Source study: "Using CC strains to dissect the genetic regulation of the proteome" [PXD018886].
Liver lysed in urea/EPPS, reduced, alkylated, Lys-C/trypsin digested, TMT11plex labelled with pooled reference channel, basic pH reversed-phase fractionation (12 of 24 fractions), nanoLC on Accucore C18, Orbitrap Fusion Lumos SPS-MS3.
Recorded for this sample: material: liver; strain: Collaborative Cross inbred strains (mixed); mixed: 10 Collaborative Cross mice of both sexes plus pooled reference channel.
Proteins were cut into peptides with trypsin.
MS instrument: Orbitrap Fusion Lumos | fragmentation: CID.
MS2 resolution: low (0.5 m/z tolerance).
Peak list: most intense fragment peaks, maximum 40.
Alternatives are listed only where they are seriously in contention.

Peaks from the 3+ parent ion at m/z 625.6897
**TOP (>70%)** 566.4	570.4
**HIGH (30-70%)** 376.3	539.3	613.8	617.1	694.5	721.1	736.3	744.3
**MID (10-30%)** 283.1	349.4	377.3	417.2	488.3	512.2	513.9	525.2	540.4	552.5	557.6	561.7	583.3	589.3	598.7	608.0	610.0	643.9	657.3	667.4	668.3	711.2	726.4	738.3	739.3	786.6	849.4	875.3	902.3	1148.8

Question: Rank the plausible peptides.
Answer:
1) [TMT6plex]-VQLSSPGQLFTALER (0.99)

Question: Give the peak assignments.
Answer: 417.2 y3; 488.3 y4; 513.9 b8++; 552.5 b3-H2O; 566.4 y10++; 570.4 b3 or b9++; 589.3 y5; 610.0 y11++; 643.9 b10++; 657.3 b4; 694.5 b11++; 721.1 b12-H2O++; 726.4 b5-H2O; 736.3 y6; 744.3 b5; 786.6 b13++; 849.4 y7

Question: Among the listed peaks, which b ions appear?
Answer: b4, b5, b8, b10, b11 and b13.

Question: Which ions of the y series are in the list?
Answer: y3, y4, y5, y6, y7, y10 and y11.

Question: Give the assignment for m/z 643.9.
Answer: m/z 643.9 represents b10++, namely the first 10 residues (VQLSSPGQLF), charge 2+.

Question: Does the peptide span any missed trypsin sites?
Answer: No missed sites.